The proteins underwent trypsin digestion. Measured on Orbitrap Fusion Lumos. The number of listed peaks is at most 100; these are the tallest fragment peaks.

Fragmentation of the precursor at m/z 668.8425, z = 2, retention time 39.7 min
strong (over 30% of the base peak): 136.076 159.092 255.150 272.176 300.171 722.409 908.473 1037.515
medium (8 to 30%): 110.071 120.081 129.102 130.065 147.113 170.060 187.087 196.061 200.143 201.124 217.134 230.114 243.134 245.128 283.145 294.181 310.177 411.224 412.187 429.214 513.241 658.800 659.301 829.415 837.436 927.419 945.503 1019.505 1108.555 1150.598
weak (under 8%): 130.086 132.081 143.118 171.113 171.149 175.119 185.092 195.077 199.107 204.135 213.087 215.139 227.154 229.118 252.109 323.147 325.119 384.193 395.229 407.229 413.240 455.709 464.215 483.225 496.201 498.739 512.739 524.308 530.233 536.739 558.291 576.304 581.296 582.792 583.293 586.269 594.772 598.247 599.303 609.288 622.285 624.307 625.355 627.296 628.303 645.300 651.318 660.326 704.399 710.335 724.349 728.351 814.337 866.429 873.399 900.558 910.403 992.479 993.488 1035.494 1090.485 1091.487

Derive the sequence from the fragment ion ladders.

Precursor: m/z 668.8425; charge: 2+; neutral mass: 1335.670 Da.

y series read C-terminus first; origin at water plus a proton (19.018):
y1 147.113: +128.095 = K
y2 310.177: +163.064 = Y
y3 411.224: +101.047 = T
y4 524.308: +113.084 = L/I
y5 625.355: +101.047 = T
y6 722.409: +97.054 = P
y7 837.436: +115.027 = D
y8 908.473: +71.037 = A
y9 1037.515: +129.042 = E
y10 1150.598: +113.083 = L/I
MH+ - last y ion: 186.08 = W

The b series is read from the N-terminus and starts from a proton (1.007):
b2 300.171: +299.164 = possibly L/I + W
b3 429.214: +129.043 = E

WLEADPTLTYK, calculated mass 1335.671 Da, is the peptide that was matched. The mass differences alone cannot distinguish L from I.

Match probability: 99%
Ion assignments: 129.102 = y1-H2O, 130.086 = y1-NH3, 136.076 = imm Y, 147.113 = y1, 159.092 = imm W, 171.113 = PT-CO internal, 185.092 = DP-CO internal, 199.107 = PT internal, 213.087 = DP internal, 215.139 = TL internal, 243.134 = LE internal, 272.176 = a2, 300.171 = b2, 310.177 = y2, 411.224 = y3, 413.240 = PTLT internal, 429.214 = b3, 524.308 = y4, 576.304 = PTLTY internal, 625.355 = y5, 660.326 = precursor-NH3^2, 704.399 = y6-H2O, 722.409 = y6, 837.436 = y7, 908.473 = y8, 1019.505 = y9-H2O, 1037.515 = y9, 1150.598 = y10